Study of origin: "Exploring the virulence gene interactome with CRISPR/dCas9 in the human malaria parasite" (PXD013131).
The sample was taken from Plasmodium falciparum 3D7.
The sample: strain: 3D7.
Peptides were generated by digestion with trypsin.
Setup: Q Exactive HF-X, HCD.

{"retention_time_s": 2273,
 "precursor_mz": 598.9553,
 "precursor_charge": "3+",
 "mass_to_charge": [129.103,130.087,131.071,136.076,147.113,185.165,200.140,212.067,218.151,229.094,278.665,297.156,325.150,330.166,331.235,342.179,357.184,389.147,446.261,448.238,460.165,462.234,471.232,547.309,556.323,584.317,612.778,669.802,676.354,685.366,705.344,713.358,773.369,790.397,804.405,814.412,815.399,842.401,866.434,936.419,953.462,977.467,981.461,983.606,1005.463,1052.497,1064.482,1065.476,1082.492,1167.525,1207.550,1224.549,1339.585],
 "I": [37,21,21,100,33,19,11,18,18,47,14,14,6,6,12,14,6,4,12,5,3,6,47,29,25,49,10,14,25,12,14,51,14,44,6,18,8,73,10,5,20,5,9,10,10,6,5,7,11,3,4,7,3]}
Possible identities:
- ARENLEEYNETDLAK (0.99)
PTMs: none
Formula: C75H119N21O30
Bonds covered: 12 of 14
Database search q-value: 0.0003
Neutral mass: 1793.844 Da
Labelled peaks: y1 at 147.113, y2 at 218.151, y3 at 331.235, y4 at 446.261, y5 at 547.309, y6 at 676.354, y7 at 790.397, y8 at 953.462, y9 at 1082.492, b3 at 357.184, b4 at 471.232, b5 at 584.317, b6 at 713.358, b7 at 842.401, b8 at 1005.463, y1-H2O at 129.103, y1-NH3 at 130.087, y2-H2O at 200.140, y6-NH3²⁺ at 330.166, y7-NH3 at 773.369, y9-H2O at 1064.482, y9-NH3 at 1065.476, a5 at 556.323, a6 at 685.366, a7 at 814.412, a8 at 977.467, int. NETD at 460.165, immonium Y at 136.076